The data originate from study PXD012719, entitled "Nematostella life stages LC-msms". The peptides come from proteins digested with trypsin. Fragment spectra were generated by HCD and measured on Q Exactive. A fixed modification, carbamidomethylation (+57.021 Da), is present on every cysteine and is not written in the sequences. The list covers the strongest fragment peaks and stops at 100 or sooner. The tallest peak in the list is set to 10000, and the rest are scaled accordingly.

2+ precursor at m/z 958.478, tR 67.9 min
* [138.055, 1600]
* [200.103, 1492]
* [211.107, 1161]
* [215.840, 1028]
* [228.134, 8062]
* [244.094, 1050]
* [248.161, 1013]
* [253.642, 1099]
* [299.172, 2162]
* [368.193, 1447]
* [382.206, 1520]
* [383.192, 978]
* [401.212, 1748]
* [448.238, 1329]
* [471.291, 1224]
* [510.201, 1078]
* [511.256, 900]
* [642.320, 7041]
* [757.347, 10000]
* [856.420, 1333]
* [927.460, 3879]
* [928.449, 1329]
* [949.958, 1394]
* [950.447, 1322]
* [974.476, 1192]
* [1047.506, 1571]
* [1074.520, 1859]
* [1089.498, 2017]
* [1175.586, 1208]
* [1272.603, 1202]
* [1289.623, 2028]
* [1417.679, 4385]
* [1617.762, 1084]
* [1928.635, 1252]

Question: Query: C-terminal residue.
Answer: Lysine, written K.

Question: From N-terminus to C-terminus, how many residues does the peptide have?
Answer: 19 residues.

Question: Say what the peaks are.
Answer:
248.161	y2 +TK
448.238	y4 +AE
642.320	y6 +GH
757.347	y7 +N[Deamidated]
856.420	y8 +V
927.460	y9 +A
1074.520	y10 +F
1175.586	y11 +T
1289.623	y12 +N
1417.679	y14 +GA
1617.762	y16 +SL
228.134	b2 +VQ
299.172	b3 +A
1272.603	y12-NH3
211.107	b2-NH3
368.193	b4-H2O
949.958	precursor-NH3^2+
200.103	internal-QA

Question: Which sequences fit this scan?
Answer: VQASLGANTFAVN[Deamidated]GHAETK
Assignment confidence: almost certain, 99%
Close rivals: none